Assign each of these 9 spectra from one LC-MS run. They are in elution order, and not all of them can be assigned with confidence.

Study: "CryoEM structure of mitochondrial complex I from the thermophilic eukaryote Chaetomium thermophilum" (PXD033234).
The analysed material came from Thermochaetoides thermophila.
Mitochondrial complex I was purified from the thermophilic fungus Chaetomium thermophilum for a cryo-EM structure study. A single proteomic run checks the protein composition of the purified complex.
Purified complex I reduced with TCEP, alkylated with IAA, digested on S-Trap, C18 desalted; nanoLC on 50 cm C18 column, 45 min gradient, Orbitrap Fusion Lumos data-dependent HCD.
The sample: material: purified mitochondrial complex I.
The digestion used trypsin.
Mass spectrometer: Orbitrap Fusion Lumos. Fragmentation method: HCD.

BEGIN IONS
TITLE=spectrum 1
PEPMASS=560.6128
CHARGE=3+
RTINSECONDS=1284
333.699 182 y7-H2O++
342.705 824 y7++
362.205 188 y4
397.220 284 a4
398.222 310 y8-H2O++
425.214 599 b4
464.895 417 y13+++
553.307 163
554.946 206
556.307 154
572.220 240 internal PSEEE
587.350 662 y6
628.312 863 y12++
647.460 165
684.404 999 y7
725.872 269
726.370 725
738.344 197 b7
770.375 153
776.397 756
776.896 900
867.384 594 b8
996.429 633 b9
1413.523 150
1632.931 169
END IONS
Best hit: SSLHPSEEEPPKTGGK (prob. 0.90)
Source protein: Mitochondrial import inner membrane translocase subunit TIM50 (CTHT_0074700, G0SI68) | Location: 119-134 | Measured neutral mass: 1678.817 Da | Order not fixed by the main ion series: S1-L3, P5-E7, P11-K12, T13-K16

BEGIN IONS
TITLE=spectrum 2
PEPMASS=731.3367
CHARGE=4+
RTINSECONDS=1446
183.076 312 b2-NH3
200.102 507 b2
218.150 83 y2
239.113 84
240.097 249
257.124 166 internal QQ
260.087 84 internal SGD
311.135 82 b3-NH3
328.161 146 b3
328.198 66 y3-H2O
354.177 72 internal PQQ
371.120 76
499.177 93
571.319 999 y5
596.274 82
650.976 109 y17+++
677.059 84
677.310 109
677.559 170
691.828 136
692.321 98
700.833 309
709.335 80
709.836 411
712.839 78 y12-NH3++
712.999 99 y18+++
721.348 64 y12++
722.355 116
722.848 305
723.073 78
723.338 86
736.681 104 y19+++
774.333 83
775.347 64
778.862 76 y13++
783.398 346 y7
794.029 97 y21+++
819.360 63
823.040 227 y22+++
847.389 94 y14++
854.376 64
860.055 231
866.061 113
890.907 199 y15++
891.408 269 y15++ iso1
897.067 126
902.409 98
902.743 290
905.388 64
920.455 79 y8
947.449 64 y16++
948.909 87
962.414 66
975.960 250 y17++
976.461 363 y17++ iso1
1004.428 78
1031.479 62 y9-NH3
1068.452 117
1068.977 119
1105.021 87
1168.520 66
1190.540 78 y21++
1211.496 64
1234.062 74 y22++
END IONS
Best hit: AQQQSGDAWGISHDQHQQHPDPQQAK (prob. 0.99)
Source protein: Uncharacterized protein (CTHT_0040850, G0SA34) | Location: 350-375 | Measured neutral mass: 2921.318 Da | Order not fixed by the main ion series: A1-Q2, G6-D7, Q15-Q18, P20-D21, P22-Q24, A25-K26

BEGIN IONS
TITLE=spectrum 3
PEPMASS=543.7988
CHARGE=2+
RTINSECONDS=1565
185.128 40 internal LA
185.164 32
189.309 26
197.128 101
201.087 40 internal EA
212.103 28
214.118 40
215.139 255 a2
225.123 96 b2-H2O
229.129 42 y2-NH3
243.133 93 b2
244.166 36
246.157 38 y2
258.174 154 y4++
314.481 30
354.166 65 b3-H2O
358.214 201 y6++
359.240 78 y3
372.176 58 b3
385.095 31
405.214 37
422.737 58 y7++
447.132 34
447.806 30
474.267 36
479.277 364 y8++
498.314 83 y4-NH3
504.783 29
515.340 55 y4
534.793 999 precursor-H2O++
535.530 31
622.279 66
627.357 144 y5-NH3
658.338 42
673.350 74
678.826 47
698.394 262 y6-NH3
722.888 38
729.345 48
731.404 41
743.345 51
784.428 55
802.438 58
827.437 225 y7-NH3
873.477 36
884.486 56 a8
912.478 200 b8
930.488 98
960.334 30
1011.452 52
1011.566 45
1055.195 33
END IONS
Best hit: ELEAERLAR (prob. 0.99)
Source protein: NADH-ubiquinone oxidoreductase-like protein (CTHT_0011100, G0S0S8) | Location: 178-186 | Measured neutral mass: 1085.583 Da | Order not fixed by the main ion series: A4-E5

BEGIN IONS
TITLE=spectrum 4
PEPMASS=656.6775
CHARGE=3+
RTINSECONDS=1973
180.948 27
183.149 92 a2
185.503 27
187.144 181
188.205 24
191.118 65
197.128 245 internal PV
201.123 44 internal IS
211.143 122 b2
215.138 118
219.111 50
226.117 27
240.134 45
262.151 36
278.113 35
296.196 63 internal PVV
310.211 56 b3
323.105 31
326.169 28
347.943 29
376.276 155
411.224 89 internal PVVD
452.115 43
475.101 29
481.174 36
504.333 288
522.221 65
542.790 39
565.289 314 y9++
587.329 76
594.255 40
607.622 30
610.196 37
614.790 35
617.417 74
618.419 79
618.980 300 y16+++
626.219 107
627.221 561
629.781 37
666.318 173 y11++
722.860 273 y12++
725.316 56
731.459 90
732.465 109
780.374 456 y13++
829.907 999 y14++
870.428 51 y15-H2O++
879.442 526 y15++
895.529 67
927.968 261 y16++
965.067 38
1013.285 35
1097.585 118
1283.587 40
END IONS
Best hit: IPVVDISDERNQQEVAR (prob. 0.90)
Source protein: Fe2OG dioxygenase domain-containing protein (CTHT_0064990, G0SG45) | Location: 7-23 | Measured neutral mass: 1967.011 Da | Order not fixed by the main ion series: S7-D8, E9-R17

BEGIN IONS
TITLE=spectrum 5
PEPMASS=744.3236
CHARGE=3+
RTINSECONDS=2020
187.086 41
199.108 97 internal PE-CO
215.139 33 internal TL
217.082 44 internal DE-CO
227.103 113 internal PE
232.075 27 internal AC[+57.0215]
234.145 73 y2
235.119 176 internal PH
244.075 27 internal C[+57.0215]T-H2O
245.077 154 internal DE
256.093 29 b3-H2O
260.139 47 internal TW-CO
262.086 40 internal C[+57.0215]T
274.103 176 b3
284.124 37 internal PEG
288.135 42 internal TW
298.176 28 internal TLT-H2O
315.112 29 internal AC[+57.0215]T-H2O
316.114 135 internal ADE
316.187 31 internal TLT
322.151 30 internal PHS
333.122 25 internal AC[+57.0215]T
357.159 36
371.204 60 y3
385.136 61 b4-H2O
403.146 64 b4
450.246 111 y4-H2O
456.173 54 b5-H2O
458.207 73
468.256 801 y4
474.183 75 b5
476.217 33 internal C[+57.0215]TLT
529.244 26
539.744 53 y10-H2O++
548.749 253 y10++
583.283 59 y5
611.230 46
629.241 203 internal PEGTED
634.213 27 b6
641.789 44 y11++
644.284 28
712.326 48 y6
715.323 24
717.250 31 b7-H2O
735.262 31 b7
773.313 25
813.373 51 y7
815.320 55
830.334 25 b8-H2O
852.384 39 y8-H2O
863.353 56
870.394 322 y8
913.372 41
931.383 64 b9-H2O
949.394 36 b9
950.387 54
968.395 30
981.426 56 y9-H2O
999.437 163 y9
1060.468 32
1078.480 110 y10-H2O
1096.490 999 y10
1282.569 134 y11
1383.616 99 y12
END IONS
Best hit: SADEAC[+57.0215]TLTWPEGTEDPHSK (prob. 0.99)
Source protein: Elongation factor Tu (CTHT_0065730, G0SGB5) | Location: 380-399 | Measured neutral mass: 2229.949 Da | Order not fixed by the main ion series: S1-D3, S19-K20

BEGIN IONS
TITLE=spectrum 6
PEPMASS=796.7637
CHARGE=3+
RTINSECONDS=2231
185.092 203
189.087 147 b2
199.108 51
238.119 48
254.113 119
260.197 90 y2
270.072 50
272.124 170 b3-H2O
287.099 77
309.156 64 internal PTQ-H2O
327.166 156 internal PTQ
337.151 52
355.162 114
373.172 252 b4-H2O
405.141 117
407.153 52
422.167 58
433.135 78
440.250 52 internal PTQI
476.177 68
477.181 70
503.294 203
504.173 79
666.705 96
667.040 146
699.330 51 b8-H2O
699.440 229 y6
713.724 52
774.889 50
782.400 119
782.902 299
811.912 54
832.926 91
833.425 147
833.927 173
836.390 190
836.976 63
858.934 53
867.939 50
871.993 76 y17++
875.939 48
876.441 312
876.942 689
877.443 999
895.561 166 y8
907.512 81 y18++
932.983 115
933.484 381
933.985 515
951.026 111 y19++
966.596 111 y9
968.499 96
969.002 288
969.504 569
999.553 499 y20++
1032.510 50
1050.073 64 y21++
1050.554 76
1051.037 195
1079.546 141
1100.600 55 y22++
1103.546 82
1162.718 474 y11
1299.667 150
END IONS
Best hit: TSTTPSAAAETAHPVAPVPTQILK (prob. 0.90)
Source protein: EDC4-like protein pdc1 beta-propeller domain-containing protein (CTHT_0007720, G0RYS4) | Location: 339-362 | Measured neutral mass: 2387.269 Da | Order not fixed by the main ion series: T1-S2, A8-H13, P14-V15, P17-V18, P19-I22, L23-K24

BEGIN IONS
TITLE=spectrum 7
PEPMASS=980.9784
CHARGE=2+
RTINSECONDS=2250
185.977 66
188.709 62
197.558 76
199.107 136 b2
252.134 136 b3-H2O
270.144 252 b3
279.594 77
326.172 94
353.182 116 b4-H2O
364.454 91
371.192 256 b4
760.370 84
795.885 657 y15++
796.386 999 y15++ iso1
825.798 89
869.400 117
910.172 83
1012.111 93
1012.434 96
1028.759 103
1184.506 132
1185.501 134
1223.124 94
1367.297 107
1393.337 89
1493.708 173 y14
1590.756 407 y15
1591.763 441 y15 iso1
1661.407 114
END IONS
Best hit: TPATPPINASSSDEADFIK (prob. 0.60); else none of these (prob. 0.40)
Measured neutral mass: 1959.942 Da

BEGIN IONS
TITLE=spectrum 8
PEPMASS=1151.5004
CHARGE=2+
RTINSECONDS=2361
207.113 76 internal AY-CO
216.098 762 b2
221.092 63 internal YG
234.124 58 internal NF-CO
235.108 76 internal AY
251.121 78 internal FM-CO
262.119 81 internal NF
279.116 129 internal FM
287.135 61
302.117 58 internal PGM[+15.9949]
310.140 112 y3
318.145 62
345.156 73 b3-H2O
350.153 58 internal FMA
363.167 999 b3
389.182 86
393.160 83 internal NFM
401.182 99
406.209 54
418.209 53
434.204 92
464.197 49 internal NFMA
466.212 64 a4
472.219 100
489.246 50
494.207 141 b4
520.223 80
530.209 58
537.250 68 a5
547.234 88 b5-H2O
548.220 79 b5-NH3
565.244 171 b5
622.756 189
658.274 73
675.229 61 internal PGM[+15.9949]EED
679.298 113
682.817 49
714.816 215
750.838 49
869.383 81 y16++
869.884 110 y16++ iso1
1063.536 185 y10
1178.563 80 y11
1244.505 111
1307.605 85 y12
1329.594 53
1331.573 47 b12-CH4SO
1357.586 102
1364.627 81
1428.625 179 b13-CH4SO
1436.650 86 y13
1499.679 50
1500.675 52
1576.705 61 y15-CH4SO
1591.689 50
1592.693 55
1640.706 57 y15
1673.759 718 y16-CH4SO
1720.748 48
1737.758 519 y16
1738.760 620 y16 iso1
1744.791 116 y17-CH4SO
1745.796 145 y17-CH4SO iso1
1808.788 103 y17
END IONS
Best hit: TNFMAPGM[+15.9949]EEDRPMGQIAYGA (prob. 0.99)
Source protein: NADH-ubiquinone oxidoreductase 78 kDa subunit, mitochondrial (CTHT_0005960, G0RYA1) | Location: 730-750 | Measured neutral mass: 2300.986 Da | Order not fixed by the main ion series: T1-N2, G7-M8, R12-A18, Y19-A21

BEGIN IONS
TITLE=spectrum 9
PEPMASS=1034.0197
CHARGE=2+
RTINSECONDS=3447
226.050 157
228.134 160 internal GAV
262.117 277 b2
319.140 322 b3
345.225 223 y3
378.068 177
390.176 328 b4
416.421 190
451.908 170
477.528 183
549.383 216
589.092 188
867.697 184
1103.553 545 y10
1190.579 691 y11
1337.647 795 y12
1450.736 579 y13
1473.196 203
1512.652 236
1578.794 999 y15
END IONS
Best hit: NFGAVGALFSGIEC[+57.0215]GIEGLR (prob. 0.90)
Source protein: Mitochondrial import inner membrane translocase subunit TIM22 (CTHT_0061200, G0SF89) | Location: 130-149 | Measured neutral mass: 2066.025 Da | Order not fixed by the main ion series: N1-F2, G6-A7, G11-E17, G18-R20